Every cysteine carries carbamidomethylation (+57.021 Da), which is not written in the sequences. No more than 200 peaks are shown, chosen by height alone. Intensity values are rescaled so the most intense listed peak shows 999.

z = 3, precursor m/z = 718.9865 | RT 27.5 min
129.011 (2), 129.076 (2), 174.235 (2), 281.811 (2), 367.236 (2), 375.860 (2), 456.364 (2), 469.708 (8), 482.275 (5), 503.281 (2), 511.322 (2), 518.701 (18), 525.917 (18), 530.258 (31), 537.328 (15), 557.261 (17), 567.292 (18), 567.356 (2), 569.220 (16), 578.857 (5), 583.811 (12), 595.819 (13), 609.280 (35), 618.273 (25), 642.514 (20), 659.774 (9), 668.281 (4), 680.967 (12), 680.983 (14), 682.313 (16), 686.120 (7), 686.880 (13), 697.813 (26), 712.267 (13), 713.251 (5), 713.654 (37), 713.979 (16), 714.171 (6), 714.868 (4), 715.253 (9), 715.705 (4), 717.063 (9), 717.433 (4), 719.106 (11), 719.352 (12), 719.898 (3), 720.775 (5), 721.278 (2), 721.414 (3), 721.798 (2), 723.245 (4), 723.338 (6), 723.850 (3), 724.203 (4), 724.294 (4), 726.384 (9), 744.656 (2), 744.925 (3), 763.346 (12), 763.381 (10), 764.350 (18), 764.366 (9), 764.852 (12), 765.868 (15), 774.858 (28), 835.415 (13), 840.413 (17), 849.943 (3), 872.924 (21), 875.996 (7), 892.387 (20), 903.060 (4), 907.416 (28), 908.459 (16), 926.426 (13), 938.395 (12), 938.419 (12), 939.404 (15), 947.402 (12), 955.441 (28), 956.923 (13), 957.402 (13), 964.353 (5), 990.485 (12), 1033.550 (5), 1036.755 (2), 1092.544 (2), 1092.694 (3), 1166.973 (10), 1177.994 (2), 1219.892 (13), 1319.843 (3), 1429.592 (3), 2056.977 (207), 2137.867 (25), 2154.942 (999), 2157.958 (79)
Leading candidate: DKS[Phospho]PVREPIDNLT[Phospho]PEER - 90%
PTMs: phosphorylation on S3 and phosphorylation on T13
Calculated mass: 2153.9395 Da
Mass error: -0.9 ppm
Intensity explained: 57%
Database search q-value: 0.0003
Residues whose order the peaks leave open: D1-S3, P4-V5, P8-D10, N11-T13, P14-R17
Assignments: 469.708 (y7++); 518.701 (y8-NH3++); 530.258 (y4+); 609.280 (b10++); 726.384 (y6-H3PO4+); 763.346 (b6+); 764.350 (b13-H3PO4++); 764.852 (b13-H3PO4++ 13C); 774.858 (y12++); 840.413 (y7-H3PO4+); 872.924 (y14++); 892.387 (b7+); 907.416 (y15-H3PO4++); 938.395 (y7+); 947.402 (y15-H2O++); 955.441 (y8-H3PO4+); 2154.942 (precursor+)

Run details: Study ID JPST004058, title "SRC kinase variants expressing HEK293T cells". The sample derives from Homo sapiens. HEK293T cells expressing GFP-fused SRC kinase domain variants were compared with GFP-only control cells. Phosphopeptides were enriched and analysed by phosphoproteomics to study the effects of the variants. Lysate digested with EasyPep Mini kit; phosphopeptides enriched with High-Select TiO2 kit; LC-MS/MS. Sample details: strain: HEK293T; material: cell lysate; extract: TiO2 phosphopeptide enrichment. Cleavage enzyme: trypsin.